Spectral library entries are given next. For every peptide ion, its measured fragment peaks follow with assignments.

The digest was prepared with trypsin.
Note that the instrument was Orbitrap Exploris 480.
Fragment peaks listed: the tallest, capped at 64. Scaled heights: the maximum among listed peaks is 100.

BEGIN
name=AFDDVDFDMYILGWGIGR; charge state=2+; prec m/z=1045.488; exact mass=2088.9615
120.081 (17) (imm. F), 175.119 (10) (y1), 191.118 (42) (a2), 219.112 (29) (b2), 226.542 (100), 226.573 (37), 228.520 (5), 231.062 (7) (int. DD), 232.141 (19) (y2), 280.729 (5),
330.130 (13) (int. DDV), 334.140 (23) (b3), 345.219 (6) (y3), 378.129 (18) (int. FDD), 402.246 (27) (y4), 435.921 (6), 445.160 (9), 449.167 (24) (b4), 477.202 (6) (int. FDDV), 520.236 (11),
574.536 (5), 588.324 (9) (y5), 592.223 (6), 645.345 (56) (y6), 758.433 (38) (y7), 871.514 (27) (y8), 925.349 (8) (b8), 1034.581 (34) (y9), 1036.608 (7), 1148.549 (6),
1165.600 (33), 1166.630 (25), 1167.615 (7), 1280.652 (39) (y11), 1427.718 (25) (y12), 1542.745 (50) (y13), 1543.195 (7), 1543.276 (7)
END
Match confidence: very strong, 99%

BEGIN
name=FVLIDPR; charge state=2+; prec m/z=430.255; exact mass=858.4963
120.081 (47) (imm. F), 149.046 (2), 167.055 (1), 175.119 (7) (y1), 185.165 (1), 199.180 (3) (int. LI-CO), 208.954 (1), 219.149 (43) (a2), 226.552 (8), 227.176 (2) (int. LI),
247.144 (16) (b2), 254.162 (2) (y2-H2O), 255.145 (4) (y2-NH3), 272.172 (100) (y2), 342.017 (2), 342.202 (2) (int. LID), 359.029 (2), 360.029 (7), 360.227 (1) (b3), 361.027 (3),
370.173 (1) (y3-NH3), 387.200 (1) (y3), 500.284 (2) (y4), 613.367 (16) (y5), 712.434 (3) (y6)
END
Match confidence: very strong, 99%